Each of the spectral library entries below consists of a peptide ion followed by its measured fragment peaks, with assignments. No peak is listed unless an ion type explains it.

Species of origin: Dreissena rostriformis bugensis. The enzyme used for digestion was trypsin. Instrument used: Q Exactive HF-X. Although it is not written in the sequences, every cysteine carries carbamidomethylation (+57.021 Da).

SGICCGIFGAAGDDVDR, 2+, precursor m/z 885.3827
[120.081, 12] = F immonium
[133.043, 22] = C(cam) immonium
[175.119, 44] = y1
[240.134, 9] = b3-H2O
[258.145, 11] = b3
[321.067, 10] = int(CC)
[331.143, 14] = int(GIC)
[378.090, 23] = int(CCG)
[389.217, 17] = y3
[418.176, 8] = b4
[491.174, 12] = int(GICC)
[504.238, 24] = y4
[635.228, 11] = b6
[676.291, 28] = y6
[720.318, 12] = a7
[730.305, 6] = b7-H2O
[747.325, 30] = y7
[748.314, 11] = b7
[818.361, 16] = y8
[875.384, 76] = y9
[1022.452, 100] = y10
[1135.546, 18] = y11
[1192.561, 36] = y12
[1352.595, 28] = y13
Probability correct: 0.99

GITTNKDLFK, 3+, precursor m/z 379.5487
[120.081, 46] = F immonium
[129.102, 58] = y1-H2O
[130.087, 52] = y1-NH3
[143.118, 100] = a2
[147.113, 44] = y1
[171.113, 22] = b2
[175.107, 13] = int(TT-CO)
[203.103, 9] = int(TT)
[204.134, 8] = y3++
[243.145, 7] = int(NK)
[244.166, 10] = a3
[294.182, 18] = y2
[382.719, 6] = y6++
[407.267, 14] = y3
[433.244, 13] = y7++
[471.256, 6] = int(NKDL)
[475.254, 5] = y8-NH3++
[483.770, 8] = y8++
[504.287, 5] = y4-H2O
[522.292, 15] = y4
[764.436, 15] = y6
[865.479, 10] = y7
Probability correct: 0.99